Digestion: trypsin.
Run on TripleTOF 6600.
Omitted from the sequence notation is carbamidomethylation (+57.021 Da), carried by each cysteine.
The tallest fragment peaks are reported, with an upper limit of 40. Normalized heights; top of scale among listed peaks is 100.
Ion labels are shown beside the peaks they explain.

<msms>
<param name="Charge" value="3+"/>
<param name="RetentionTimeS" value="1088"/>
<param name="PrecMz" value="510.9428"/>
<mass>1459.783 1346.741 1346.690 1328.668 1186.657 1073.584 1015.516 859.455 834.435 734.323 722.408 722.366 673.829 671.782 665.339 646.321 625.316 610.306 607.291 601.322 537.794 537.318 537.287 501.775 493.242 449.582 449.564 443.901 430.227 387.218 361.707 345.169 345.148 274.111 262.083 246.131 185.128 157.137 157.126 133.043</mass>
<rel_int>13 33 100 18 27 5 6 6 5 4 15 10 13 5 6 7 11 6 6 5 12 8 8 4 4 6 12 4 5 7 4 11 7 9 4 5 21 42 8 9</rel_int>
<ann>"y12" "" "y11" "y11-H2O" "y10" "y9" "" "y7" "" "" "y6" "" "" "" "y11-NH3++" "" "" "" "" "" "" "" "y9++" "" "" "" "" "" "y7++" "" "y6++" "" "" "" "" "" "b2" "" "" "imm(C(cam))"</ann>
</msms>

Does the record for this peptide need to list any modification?
No, none to report.

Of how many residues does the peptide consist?
A total of 13 residues.

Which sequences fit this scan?
1. AICILTHPVQNHK (confidence 95%)

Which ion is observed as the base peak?
m/z 1346.690 corresponds to y11, i.e. the last 11 residues (CILTHPVQNHK), charge 1+.

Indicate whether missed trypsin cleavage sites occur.
None were missed.

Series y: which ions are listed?
y6, y7, y9, y10, y11 and y12.

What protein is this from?
GDP dissociation inhibitor (X801_06348, A0A1S8WTQ2), residues 306 to 318.